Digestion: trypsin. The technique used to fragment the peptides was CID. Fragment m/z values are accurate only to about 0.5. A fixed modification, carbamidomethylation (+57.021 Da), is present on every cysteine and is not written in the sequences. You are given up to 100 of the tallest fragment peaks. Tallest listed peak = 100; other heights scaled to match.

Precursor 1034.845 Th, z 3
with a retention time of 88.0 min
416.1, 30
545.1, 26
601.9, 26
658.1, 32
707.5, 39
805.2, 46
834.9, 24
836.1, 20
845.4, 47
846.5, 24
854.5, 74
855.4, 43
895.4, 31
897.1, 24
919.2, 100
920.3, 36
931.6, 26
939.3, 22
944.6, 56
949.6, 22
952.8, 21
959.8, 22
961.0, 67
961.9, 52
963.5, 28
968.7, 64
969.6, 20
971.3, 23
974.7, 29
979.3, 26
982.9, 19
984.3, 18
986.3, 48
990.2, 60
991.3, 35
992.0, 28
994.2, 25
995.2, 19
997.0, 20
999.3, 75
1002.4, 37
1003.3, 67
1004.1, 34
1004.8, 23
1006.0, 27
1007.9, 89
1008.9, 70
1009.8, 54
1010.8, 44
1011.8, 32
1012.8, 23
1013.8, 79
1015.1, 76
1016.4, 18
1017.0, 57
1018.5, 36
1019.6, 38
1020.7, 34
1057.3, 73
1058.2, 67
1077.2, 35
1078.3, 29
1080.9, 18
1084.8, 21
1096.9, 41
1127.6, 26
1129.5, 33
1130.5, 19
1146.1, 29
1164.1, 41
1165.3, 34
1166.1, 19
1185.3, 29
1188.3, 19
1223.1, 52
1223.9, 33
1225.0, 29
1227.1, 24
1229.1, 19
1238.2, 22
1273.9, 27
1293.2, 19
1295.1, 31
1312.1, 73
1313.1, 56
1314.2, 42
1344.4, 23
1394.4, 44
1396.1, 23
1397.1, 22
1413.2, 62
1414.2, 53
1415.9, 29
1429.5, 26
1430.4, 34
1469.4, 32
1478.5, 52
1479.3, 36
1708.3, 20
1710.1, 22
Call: LTVGPPEDDCDITPVVTESSANFIEGLVK - high
Calculated monoisotopic mass: 3101.5115 Da
Cleavages seen: 13 of 28
Observed mass: 3101.513 Da
Residues whose order the peaks leave open: L1-D11, P14-V16, E18-S19, G26-V28
Peak identities: y4 416.1 | y5 545.1 | y6 658.1 | y7 805.2 | y16++ 845.4 | b16++ 854.5 | y8 919.2 | y8 isotope 920.3 | y18++ 952.8 | y9 990.2 | y9 isotope 991.3 | b19++ 1013.8 | b20++ 1057.3 | y10 1077.2 | y10 isotope 1078.3 | y20-H2O++ 1080.9 | b23++ 1223.1 | y12 1293.2 | b12 1312.1 | b12 isotope 1313.1 | b25++ 1344.4 | y13 1394.4 | b13 1413.2 | b13 isotope 1414.2 | b28++ 1478.5